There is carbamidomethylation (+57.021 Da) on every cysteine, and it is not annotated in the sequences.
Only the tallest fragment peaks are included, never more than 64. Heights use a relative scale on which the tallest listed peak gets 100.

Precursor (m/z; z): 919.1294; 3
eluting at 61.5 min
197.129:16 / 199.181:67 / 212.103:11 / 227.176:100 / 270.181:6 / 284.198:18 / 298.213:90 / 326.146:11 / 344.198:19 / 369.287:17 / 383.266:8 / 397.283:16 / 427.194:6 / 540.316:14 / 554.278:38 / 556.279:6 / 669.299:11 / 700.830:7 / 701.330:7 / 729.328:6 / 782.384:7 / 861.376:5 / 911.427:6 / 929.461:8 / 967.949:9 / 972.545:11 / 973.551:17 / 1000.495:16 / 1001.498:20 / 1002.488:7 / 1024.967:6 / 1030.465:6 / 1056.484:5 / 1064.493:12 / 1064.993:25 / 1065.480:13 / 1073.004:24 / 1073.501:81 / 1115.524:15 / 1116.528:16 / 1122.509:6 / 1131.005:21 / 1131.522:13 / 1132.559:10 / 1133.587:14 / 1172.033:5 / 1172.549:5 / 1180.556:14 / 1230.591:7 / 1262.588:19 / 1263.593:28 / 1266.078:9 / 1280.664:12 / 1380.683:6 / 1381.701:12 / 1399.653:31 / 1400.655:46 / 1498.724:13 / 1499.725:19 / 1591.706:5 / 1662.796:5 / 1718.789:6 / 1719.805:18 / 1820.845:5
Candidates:
* ILAVVDPNNTGYVHFDAFLDFMTR (99%)
Backbone bonds with an ion: 14 of 23; Residues the ladder does not order: V5-D6, P7-T10, G11-Y12, F21-R24
Explained peaks: 554.278 is y4+, 669.299 is y5+ +D, 782.384 is y6+ +L, 929.461 is y7+ +F, 1000.495 is y8+ +A, 1115.524 is y9+ +D, 1262.588 is y10+ +F, 1399.653 is y11+ +H, 1498.724 is y12+ +V, 1718.789 is y14+ +GY, 1073.004 is y18++, 227.176 is b2+ +IL, 298.213 is b3+ +A, 397.283 is b4+ +V, 326.146 is y5-H2O++, 1064.493 is y18-NH3++, 199.181 is a2+, 369.287 is a4+, 212.103 is int PN, 270.181 is int AVV, 284.198 is int LAV, 383.266 is int LAVV, 427.194 is int PNNT, 1001.498 is y8+ isotope, 1064.993 is y18-NH3++ isotope, 1116.528 is y9+ isotope, 1263.593 is y10+ isotope, 1400.655 is y11+ isotope, 1499.725 is y12+ isotope

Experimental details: Cleavage enzyme: trypsin. The spectra were recorded on Q Exactive HF.